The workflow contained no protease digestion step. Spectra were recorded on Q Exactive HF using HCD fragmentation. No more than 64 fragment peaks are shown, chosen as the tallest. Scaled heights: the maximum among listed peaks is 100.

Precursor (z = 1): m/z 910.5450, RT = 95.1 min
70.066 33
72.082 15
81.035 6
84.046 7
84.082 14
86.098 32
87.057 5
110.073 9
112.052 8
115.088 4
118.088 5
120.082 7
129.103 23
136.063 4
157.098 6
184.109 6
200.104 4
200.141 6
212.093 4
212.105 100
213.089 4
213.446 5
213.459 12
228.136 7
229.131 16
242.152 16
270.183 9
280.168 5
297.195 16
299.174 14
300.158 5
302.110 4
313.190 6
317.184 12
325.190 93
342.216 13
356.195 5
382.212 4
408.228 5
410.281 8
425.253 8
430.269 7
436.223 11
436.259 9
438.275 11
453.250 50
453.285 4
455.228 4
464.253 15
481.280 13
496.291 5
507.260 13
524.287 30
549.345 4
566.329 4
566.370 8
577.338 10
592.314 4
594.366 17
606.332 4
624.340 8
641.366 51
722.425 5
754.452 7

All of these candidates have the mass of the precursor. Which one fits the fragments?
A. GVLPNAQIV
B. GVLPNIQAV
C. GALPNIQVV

Chosen: B (GVLPNIQAV).

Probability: 0.99
Explained peaks:
immonium P	70.066
immonium V	72.082
immonium Q-17	84.046
immonium L/I	86.098
immonium N	87.057
y1	118.088
a2	129.103
b2	157.098
b3	270.183
y3-18	299.174
int. IQA	313.190
y3	317.184
int. LPN	325.190
int. NIQ	356.195
y4	430.269
int. LPNI	438.275
int. PNIQ	453.250
a5	453.285
b5-17	464.253
b5	481.280
int. PNIQA	524.287
a6	566.370
b6-17	577.338
b6	594.366
y6-17	624.340
y6	641.366
b7	722.425
y7	754.452